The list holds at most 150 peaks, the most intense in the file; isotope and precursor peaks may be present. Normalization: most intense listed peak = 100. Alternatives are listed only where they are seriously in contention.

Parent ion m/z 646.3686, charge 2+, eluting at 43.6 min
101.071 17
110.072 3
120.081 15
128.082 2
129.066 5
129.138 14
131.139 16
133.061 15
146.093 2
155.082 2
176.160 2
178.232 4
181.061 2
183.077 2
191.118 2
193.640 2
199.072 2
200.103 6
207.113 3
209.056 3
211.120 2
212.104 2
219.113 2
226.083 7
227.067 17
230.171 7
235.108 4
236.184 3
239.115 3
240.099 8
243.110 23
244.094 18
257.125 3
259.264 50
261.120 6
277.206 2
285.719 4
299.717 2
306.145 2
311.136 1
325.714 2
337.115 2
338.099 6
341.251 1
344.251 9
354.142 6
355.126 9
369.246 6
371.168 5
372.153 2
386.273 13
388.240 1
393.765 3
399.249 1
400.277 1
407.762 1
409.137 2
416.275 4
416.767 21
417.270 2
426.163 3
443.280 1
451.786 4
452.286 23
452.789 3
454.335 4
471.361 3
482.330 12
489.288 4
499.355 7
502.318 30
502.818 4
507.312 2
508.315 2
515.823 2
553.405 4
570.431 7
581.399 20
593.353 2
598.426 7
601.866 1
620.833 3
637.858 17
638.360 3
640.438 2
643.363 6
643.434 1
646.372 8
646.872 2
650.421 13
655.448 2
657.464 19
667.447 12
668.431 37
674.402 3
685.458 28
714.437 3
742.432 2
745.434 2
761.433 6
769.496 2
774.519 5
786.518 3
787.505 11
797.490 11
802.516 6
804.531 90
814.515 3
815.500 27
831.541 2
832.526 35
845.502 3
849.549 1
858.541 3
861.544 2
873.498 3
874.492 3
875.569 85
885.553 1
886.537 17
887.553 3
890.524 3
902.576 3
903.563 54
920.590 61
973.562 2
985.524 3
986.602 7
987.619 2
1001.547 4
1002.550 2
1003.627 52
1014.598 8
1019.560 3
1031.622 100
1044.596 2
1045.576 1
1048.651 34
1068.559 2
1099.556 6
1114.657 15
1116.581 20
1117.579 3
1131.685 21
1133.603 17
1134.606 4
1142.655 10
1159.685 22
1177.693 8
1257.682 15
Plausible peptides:
1. [TMT6plex]-RLVSFAQQN [0.99]
Mods: a TMT 6/10/11-plex tag on the N-terminus; Chemical formula: C54[13C]4H95N16[15N]O16; Calculated mass: 1290.7247 Da; Error: -1.6 ppm; Matched intensity: 61%; Cleavages seen: 8 of 8; Protein's organism: Bacillus subtilis; Cleavage: one end was not made by the enzyme; Order not shown by the fragments: none
Identified fragments: 1031.622 is b7 | 804.531 is a5 | 875.569 is a6 | 903.563 is b6 | 1003.627 is a7 | 668.431 is b4-NH3 | 832.526 is b5 | 685.458 is b4 | 815.500 is b5-NH3 | 243.110 is y2-H2O | 452.286 is b6++ | 1159.685 is b8 | 416.767 is b5++ | 1131.685 is a8 | 581.399 is b3-NH3 | 657.464 is a4 | 244.094 is y2-NH3 | 886.537 is b6-NH3 | 101.071 is imm Q | 637.858 is precursor-NH3++ | 131.139 is reporter | 120.081 is imm F | 133.061 is y1 | 129.138 is reporter | 386.273 is b1 | 667.447 is b4-H2O | 482.330 is b2-NH3 | 1142.655 is b8-NH3 | 646.372 is precursor++ | 1014.598 is b7-NH3 | 570.431 is a3 | 598.426 is b3 | 499.355 is b2 | 230.171 is tag ion | 261.120 is y2 | 371.168 is y3-H2O | 638.360 is precursor-NH3++ isotope | 471.361 is a2 | 452.789 is b6++ isotope | 814.515 is b5-H2O | 372.153 is y3-NH3 | 507.312 is b7-H2O++ | 306.145 is internal SFA | 646.872 is precursor++ isotope | 417.270 is b5++ isotope | 885.553 is b6-H2O | 443.280 is b6-H2O++ | 407.762 is b5-H2O++

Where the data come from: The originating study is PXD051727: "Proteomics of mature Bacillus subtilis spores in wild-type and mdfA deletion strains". This one is from Bacillus subtilis PY79. Experimental condition: strain: PY79; material: mature spores; extract: high pH reversed-phase peptide fraction; fraction: 7. The peptides result from digestion with trypsin. Instrument | Orbitrap Fusion.